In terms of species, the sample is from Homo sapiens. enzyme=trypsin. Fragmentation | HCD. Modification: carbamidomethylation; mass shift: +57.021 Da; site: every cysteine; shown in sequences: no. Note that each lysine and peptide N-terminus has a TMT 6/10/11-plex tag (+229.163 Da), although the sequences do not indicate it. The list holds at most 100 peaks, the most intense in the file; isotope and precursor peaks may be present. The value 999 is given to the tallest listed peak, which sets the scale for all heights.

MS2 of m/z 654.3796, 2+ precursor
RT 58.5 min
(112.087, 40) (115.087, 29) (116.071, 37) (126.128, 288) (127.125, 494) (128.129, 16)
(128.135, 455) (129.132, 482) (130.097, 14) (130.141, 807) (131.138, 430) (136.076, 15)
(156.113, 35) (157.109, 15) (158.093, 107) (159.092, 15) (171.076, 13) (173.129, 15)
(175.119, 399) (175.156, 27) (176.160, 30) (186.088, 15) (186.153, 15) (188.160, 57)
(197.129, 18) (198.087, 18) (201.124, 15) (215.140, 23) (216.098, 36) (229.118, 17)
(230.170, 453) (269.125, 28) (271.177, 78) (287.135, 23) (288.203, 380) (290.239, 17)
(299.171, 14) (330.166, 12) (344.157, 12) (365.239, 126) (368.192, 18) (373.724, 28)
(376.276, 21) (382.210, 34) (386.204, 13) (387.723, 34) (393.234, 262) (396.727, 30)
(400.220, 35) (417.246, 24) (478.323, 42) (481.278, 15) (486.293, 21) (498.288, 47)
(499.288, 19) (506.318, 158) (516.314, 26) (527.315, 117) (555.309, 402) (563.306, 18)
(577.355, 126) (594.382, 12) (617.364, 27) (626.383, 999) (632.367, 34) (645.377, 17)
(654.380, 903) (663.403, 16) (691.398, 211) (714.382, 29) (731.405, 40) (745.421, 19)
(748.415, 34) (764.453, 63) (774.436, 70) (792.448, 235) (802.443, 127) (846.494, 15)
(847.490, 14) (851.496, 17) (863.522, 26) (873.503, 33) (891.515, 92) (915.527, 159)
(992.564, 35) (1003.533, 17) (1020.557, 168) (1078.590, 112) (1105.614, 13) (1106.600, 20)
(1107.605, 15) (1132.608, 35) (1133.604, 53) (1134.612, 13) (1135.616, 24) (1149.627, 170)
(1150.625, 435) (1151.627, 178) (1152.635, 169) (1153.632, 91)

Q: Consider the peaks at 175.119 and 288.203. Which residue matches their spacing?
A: A residue mass of 113.084, that of leucine or isoleucine (L/I), matches the observed gap of 113.084.

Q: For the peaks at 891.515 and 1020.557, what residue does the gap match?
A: The gap equals 129.042 and corresponds to glutamate (E), which has a residue mass of 129.043.

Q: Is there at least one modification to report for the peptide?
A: No reportable modification.

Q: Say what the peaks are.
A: y1 at 175.119, y2 at 288.203, y3 at 417.246, y4 at 516.314, y5 at 617.364, y6 at 731.405, y7 at 802.443, y8 at 915.527, b1 at 393.234, b2 at 506.318, b3 at 577.355, b4 at 691.398, b5 at 792.448, b6 at 891.515, b7 at 1020.557, y1-H2O at 157.109, y1-NH3 at 158.093, y2-NH3 at 271.177, y3-NH3 at 400.220, y6-NH3 at 714.382, b5-H2O at 774.436, b6-H2O at 873.503, b7-NH3 at 1003.533, a1 at 365.239, a2 at 478.323, a4 at 663.403, a5 at 764.453, a6 at 863.522, a7 at 992.564, prec-H2O(2+) at 645.377, prec(2+) at 654.380, internal-TV-CO at 173.129, internal-AN at 186.088, internal-NT-H2O at 198.087, internal-TV at 201.124, internal-NT at 216.098, internal-VE at 229.118, internal-ANT-H2O at 269.125, internal-ANT at 287.135, internal-IAN at 299.171, internal-TVE at 330.166, internal-ANTV at 386.204, imm(R-NH3) at 112.087, imm(Y) at 136.076, tag ion at 230.170, tag reporter at 126.128, tag reporter at 127.125, tag reporter at 128.129, tag reporter at 128.135, tag reporter at 129.132, tag reporter at 130.141, tag reporter at 131.138

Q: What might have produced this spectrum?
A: YIANTVELR
Confidence: confident

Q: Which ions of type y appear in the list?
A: y1, y2, y3, y4, y5, y6, y7 and y8.

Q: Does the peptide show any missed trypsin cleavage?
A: Count: 0.

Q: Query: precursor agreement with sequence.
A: Compared with the calculated m/z (654.3797), the error amounts to -0.1 ppm.

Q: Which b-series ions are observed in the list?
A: b1, b2, b3, b4, b5, b6 and b7.